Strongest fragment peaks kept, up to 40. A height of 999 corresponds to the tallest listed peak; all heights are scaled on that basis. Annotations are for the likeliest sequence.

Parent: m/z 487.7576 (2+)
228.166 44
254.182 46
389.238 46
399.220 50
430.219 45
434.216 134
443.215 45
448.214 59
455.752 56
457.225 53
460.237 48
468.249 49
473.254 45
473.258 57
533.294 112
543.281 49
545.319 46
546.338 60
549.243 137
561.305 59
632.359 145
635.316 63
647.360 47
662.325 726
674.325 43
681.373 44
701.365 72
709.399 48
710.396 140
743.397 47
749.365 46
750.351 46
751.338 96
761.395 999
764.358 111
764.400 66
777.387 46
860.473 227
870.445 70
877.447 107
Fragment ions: 761.395: y6, 662.325: y5, 549.243: y4, 434.216: y3
Plausible peptides: {"NVVLDQMR": "99%"}
Modified residues: none | Formula: C40H71N13O13S | Calculated monoisotopic mass: 973.5015 Da | Precursor error: -0.9 ppm | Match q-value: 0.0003 | Measured neutral mass: 973.501 Da

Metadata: In terms of species, the sample is from Phocaeicola dorei CL02T00C15. Sample conditions: strain: CL02T00C15; medium: SAB+ broth. Digest: trypsin. Source instrument: timsTOF Pro.